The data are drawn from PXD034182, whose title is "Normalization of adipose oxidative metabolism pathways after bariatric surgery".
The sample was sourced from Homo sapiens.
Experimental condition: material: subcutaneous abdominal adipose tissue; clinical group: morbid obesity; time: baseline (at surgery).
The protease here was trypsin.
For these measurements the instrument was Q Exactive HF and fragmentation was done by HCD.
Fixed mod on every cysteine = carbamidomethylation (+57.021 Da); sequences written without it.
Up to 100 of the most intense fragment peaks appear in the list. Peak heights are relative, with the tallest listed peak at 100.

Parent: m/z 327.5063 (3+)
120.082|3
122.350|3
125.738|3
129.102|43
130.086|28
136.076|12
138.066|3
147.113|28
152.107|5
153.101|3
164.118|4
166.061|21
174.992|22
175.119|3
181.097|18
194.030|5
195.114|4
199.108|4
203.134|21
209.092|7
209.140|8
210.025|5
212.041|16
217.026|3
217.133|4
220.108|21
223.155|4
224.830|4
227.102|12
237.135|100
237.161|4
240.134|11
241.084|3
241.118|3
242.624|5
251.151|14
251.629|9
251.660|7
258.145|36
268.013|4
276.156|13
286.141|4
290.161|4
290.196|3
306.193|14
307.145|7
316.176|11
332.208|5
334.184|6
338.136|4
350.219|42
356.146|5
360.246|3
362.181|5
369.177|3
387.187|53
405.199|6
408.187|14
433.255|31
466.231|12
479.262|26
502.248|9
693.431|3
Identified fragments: y1+ +K (147.113), y4+ +ATM(+15.99) (466.231), b2+ +KE (258.145), b3+ +E (387.187), y1-H2O+ (129.102), y1-NH3+ (130.086), b2-H2O+ (240.134), b2-NH3+ (241.118), b3-H2O+ (369.177)
Rank 1: KEEKATM(+15.99)K (80%)